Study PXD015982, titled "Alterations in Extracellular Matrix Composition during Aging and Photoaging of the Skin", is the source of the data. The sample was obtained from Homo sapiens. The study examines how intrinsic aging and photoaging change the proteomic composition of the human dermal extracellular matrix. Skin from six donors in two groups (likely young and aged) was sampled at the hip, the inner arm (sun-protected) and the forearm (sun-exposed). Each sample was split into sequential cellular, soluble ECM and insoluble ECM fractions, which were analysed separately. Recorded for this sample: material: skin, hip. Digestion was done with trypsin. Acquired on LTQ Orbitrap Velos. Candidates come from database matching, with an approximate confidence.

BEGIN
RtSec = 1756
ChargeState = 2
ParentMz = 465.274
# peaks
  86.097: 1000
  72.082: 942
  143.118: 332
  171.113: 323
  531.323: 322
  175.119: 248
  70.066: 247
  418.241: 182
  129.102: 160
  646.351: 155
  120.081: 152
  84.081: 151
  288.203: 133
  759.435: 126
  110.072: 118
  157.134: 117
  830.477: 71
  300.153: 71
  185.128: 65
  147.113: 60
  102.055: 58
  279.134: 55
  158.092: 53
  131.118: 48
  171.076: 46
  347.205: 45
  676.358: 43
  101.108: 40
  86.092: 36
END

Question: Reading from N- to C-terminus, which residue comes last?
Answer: It is arginine (R).

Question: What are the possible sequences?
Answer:
1. VALDLATAR, probability 99%

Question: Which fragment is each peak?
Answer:
175.12 y1
347.21 y3
418.24 y4
531.32 y5
646.35 y6
759.44 y7
830.48 y8
171.11 b2
158.09 y1-17
143.12 a2
157.13 int(AL-28)
185.13 int(AL)
300.15 int(ALD)
72.08 imm. V
86.10 imm. L/I